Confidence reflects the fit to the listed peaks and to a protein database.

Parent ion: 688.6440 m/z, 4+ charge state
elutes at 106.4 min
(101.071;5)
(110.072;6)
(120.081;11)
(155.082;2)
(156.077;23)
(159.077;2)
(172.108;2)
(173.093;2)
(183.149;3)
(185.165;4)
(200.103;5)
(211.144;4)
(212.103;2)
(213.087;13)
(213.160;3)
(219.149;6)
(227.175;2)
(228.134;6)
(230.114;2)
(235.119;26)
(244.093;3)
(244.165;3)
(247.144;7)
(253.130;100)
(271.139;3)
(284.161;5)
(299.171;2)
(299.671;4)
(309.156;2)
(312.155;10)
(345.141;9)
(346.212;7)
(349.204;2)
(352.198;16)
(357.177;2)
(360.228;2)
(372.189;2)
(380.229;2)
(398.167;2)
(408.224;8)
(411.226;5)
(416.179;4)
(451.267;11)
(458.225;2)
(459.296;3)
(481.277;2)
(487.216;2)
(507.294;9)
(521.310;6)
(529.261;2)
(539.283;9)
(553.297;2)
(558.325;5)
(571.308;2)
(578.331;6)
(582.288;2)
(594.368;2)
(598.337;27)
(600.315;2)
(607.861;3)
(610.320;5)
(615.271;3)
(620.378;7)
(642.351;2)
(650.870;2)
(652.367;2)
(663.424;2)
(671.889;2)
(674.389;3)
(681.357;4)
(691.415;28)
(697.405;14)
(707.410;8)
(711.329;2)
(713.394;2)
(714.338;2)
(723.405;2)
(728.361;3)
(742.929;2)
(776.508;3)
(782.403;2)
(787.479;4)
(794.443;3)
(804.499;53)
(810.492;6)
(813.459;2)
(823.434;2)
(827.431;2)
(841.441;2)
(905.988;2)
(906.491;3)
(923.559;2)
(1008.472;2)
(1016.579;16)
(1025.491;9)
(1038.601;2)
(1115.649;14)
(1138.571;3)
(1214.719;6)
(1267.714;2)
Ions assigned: 156.077 -> y1; 253.130 -> y2; 352.198 -> y3; 451.267 -> y4; 598.337 -> y5; 299.671 -> y5++; 697.405 -> y6; 349.204 -> y6++; 810.492 -> y7; 1038.601 -> y9; 1267.714 -> y12; 211.144 -> b2; 521.310 -> b5; 620.378 -> b6; 691.415 -> b7; 804.499 -> b8; 1016.579 -> b10; 1115.649 -> b11; 1214.719 -> b12; 235.119 -> y2-H2O; 674.389 -> b7-NH3; 787.479 -> b8-NH3; 183.149 -> a2; 663.424 -> a7; 776.508 -> a8; 155.082 -> internal-AT-H2O; 159.077 -> internal-TG; 172.108 -> internal-QA-CO; 173.093 -> internal-AT; 185.165 -> internal-LV-CO; 200.103 -> internal-QA; 212.103 -> internal-PN; 213.087 -> internal-PD; 213.160 -> internal-LV; 219.149 -> internal-VF-CO; 227.175 -> internal-IL; 228.134 -> internal-VQ; 230.114 -> internal-ATG; 244.093 -> internal-GAD; 247.144 -> internal-VF; 271.139 -> internal-QAA; 299.171 -> internal-VQA; 309.156 -> internal-PPN; 312.155 -> internal-PDV; 345.141 -> internal-TGAD; 346.212 -> internal-VFV; 357.177 -> internal-GADI; 360.228 -> internal-LVF; 372.189 -> internal-QAAT; 408.224 -> internal-PPNV; 411.226 -> internal-PDVV; 459.296 -> internal-LVFV; 481.277 -> internal-PNVVA; 507.294 -> internal-PPNVV; 539.283 -> internal-PDVVQ; 578.331 -> internal-PPNVVA; 610.320 -> internal-PDVVQA; 101.071 -> imm(Q); 110.072 -> imm(H); 120.081 -> imm(F)
Top hit: LPPNVVAIPDVVQAATGADILVFVVPH
How sure: 0.98
Modified residues: none
Formula: C129H207N31O35
Calculated mass: 2750.5371 Da
Precursor error: +3.6 ppm
Matched intensity: 84%
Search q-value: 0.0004
From protein: Glycerol-3-phosphate dehydrogenase [NAD(+)], cytoplasmic (Gpd1, P13707)
Location: 69-95
Protein's organism: Mus musculus
Precursor neutral mass: 2750.547 Da
Order taken from the database: L1-P2, P3-V5, P9-D10, Q13-A15, T16-A18, D19-I20

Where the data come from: Sample species: Mus musculus. Recorded for this sample: strain: C57BL/10J; extract: SDS lysate, MED FASP LysC and trypsin digest. Proteins were digested with trypsin. Fragmentation was carried out by HCD, with Q Exactive HF as the instrument.